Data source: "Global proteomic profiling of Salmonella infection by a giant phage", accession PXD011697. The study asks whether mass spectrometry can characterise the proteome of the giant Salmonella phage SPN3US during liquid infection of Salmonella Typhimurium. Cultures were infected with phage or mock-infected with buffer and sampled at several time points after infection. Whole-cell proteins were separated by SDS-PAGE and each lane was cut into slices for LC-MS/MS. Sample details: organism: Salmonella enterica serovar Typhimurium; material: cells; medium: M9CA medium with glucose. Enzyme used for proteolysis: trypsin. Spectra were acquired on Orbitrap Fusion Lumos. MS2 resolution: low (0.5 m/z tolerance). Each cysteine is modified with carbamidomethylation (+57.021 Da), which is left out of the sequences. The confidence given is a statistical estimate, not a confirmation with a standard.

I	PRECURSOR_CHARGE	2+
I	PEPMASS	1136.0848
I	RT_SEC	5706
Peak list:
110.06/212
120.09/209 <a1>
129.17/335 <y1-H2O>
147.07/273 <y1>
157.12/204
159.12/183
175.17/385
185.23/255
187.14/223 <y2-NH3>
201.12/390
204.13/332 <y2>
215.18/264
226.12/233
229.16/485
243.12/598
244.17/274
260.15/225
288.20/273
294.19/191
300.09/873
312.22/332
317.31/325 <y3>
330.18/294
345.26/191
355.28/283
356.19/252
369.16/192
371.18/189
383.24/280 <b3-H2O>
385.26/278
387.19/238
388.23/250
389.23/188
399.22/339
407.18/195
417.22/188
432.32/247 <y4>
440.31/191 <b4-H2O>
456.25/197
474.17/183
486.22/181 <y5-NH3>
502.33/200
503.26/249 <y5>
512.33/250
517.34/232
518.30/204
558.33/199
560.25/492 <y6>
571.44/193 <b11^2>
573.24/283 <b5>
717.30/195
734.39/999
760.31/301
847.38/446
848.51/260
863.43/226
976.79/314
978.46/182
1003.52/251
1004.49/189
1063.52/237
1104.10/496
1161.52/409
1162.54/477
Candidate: M(ox)RPGDILGALTGDIGLDGADIGK
Assignment confidence: very likely
Modified residues: oxidation on M1 | Chemical formula: C96H163N27O34S | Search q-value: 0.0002